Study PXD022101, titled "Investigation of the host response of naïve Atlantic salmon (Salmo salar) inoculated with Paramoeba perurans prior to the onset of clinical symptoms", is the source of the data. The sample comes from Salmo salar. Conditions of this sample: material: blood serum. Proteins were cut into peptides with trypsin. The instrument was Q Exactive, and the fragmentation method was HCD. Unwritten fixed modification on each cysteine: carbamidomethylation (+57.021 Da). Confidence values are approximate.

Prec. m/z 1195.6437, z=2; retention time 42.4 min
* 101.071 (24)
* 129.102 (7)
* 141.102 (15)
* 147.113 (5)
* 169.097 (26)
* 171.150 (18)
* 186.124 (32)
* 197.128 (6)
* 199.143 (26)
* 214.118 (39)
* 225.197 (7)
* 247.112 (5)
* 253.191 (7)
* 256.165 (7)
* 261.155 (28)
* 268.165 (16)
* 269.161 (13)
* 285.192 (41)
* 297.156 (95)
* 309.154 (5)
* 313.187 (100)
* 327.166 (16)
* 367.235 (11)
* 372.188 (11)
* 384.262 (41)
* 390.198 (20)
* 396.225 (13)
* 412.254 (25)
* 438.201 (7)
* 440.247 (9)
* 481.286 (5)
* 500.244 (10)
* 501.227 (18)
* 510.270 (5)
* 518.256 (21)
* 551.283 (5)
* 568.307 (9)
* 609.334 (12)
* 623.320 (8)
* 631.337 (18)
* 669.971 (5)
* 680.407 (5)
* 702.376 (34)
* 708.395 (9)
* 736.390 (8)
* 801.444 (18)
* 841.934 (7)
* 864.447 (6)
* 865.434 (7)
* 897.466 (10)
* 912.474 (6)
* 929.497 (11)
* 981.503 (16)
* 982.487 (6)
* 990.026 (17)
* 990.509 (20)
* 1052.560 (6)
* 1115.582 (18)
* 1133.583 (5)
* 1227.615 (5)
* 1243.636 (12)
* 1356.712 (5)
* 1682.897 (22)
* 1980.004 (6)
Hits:
1) VVGGVPAQPTQIQWQVAIQEGGK: 0.99
PTMs: none
Formula: C107H172N30O32
Explained intensity: 85%
Bonds covered: 16 of 22
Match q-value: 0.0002
Organism: Salmo salar
Neutral mass: 2389.273 Da
Assignments: 101.071 is Imm-Q, 129.102 is y1-H2O, 141.102 is internal PA-CO, 147.113 is y1, 169.097 is internal PA, 171.150 is a2, 186.124 is y2-H2O, 197.128 is internal VP, 199.143 is b2, 214.118 is internal VGG, 256.165 is b3, 261.155 is y3, 268.165 is internal VPA, 285.192 is a4, 297.156 is internal PAQ, 309.154 is internal QPT-H2O, 313.187 is b4, 327.166 is internal QPT, 372.188 is y4-H2O, 384.262 is a5, 390.198 is y4, 396.225 is internal VPAQ, 412.254 is b5, 440.247 is internal PTQI, 500.244 is y5-H2O, 501.227 is y5-NH3, 518.256 is y5, 568.307 is internal PTQIQ, 631.337 is y6, 680.407 is a8, 702.376 is y7, 708.395 is b8, 801.444 is y8, 841.934 is y15^2, 897.466 is y16-NH3^2, 912.474 is y9-NH3, 929.497 is y9, 981.503 is y18-NH3^2, 990.026 is y18^2, 1115.582 is y10, 1243.636 is y11, 1356.712 is y12, 1682.897 is y15